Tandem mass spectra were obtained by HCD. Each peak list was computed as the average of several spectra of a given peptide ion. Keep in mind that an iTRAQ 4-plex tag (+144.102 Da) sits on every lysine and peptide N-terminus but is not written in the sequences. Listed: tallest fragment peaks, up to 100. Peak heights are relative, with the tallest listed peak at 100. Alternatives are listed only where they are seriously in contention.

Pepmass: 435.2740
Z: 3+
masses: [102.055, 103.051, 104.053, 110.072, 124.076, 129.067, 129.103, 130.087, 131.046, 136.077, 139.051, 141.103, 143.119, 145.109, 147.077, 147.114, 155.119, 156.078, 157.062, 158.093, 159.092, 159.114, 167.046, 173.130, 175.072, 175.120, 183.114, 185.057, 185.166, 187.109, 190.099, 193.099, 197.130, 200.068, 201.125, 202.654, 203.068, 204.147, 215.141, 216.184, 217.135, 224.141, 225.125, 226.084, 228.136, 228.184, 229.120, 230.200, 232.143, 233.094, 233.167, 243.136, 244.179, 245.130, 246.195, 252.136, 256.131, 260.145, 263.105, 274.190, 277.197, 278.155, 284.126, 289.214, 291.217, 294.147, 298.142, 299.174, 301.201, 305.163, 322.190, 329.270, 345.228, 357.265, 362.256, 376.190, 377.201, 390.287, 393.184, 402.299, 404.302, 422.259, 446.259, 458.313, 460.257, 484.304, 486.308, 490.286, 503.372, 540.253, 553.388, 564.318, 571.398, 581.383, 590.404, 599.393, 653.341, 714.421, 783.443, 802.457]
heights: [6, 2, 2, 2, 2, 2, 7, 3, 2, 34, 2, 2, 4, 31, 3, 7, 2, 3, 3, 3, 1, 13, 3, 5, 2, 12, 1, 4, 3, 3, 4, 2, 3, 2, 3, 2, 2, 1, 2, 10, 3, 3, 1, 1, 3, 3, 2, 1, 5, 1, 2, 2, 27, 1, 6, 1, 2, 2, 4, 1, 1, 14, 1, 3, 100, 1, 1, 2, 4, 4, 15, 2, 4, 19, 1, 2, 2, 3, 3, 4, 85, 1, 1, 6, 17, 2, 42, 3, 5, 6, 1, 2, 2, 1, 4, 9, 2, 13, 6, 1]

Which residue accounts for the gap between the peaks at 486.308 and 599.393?
The gap equals 113.085 and corresponds to leucine or isoleucine (L/I), which has a residue mass of 113.084.

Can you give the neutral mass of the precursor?
It is 1302.800 Da, since (m/z − 1.00728) × 3 gives that value.

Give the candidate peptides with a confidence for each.
1) VIELDSVLK (0.99)

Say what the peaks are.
{"291.217": "y1 +K", "404.302": "y2 +L", "202.654": "y2^2+", "503.372": "y3 +V", "590.404": "y4 +S", "244.179": "b1 +V", "357.265": "b2 +I", "486.308": "b3 +E", "599.393": "b4 +L", "714.421": "b5 +D", "274.190": "y1-17", "581.383": "b4-18", "783.443": "b6-18", "216.184": "a1", "329.270": "a2", "458.313": "a3", "571.398": "a4", "159.114": "int(SV-28)", "175.072": "int(DS-28)", "185.057": "int(DS-18)", "187.109": "int(SV)", "201.125": "int(LD-28)", "203.068": "int(DS)", "215.141": "int(IE-28)", "225.125": "int(IE-18)", "229.120": "int(LD)", "243.136": "int(IE)", "102.055": "imm. E", "145.109": "tag ion"}

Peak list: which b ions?
b1, b2, b3, b4 and b5.

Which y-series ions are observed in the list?
y1, y2, y3 and y4.